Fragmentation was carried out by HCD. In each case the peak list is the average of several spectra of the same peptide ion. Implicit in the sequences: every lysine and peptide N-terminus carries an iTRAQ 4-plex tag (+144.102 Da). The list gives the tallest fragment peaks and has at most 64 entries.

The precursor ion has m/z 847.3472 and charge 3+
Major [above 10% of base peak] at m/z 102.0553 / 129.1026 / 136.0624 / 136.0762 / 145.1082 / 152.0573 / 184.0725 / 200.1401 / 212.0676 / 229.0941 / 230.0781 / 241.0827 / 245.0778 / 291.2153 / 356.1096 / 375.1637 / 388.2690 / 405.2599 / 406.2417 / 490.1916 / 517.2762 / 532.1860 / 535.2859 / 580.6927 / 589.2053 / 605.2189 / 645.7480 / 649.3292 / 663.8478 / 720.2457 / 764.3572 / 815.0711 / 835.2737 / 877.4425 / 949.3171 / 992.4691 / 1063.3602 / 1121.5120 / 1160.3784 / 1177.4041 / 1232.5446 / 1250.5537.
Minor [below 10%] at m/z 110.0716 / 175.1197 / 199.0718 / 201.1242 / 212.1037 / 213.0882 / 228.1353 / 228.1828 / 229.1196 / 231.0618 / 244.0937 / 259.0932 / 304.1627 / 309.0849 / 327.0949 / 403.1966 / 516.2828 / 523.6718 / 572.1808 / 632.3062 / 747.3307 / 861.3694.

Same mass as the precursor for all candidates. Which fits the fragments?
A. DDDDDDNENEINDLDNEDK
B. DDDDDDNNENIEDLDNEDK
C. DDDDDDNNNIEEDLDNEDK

C - DDDDDDNNNIEEDLDNEDK. Matched b and y ions per candidate: 13 for A, 15 for B and 17 for C.

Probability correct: 0.99
Peak assignments: 102.0553: imm E | 145.1082: tag ion | 200.1401: internal NI-28 | 201.1242: internal DL-28 | 228.1353: internal NI | 229.0941: internal NN | 229.1196: internal DL | 230.0781: internal DN | 231.0618: internal DD | 241.0827: internal EE-18 | 244.0937: internal NE | 245.0778: internal ED | 259.0932: internal EE | 291.2153: y1 | 375.1637: b2 | 406.2417: y2 | 490.1916: b3 | 517.2762: y3-18 | 535.2859: y3 | 605.2189: b4 | 632.3062: y4-17 | 649.3292: y4 | 720.2457: b5 | 747.3307: y5-17 | 764.3572: y5 | 835.2737: b6 | 877.4425: y6 | 949.3171: b7 | 992.4691: y7 | 1063.3602: b8 | 1121.5120: y8 | 1160.3784: b9-17 | 1177.4041: b9 | 1232.5446: y9-18 | 1250.5537: y9